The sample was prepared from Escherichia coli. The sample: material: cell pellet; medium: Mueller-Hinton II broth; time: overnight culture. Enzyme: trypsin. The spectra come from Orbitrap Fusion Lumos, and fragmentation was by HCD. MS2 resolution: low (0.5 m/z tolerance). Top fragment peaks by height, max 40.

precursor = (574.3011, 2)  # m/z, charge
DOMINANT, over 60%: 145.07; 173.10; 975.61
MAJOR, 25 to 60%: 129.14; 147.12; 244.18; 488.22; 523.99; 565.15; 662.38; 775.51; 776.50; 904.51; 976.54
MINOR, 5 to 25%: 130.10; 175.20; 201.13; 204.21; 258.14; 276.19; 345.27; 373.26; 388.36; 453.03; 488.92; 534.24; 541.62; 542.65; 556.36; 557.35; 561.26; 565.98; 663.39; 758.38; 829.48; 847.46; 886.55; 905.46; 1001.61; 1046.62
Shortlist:
#1 TAAELTREEK, near certain
PTMs: none | Calculated monoisotopic mass: 1146.5881 Da | Mass error: -0.4 ppm | Intensity explained: 81% | Cleavages seen: 8 of 9 | Taxon: Escherichia coli | Measured neutral mass: 1146.588 Da | Order not shown by the fragments: R7-E8
Labelled peaks: y1-H2O 129.14, a2 145.07, y1 147.12, b2 173.10, b3 244.18, y2-H2O 258.14, y2 276.19, a4 345.27, b4 373.26, y6++ 388.36, y7++ 453.03, y8++ 488.22, y9++ 523.99, y4 561.26, prec-H2O++ 565.15, y5 662.38, y5 M+1 663.39, y6 775.51, y6 M+1 776.50, y7-H2O 886.55, y7 904.51, y7 M+1 905.46, y8 975.61, y8 M+1 976.54, b9 1001.61, y9 1046.62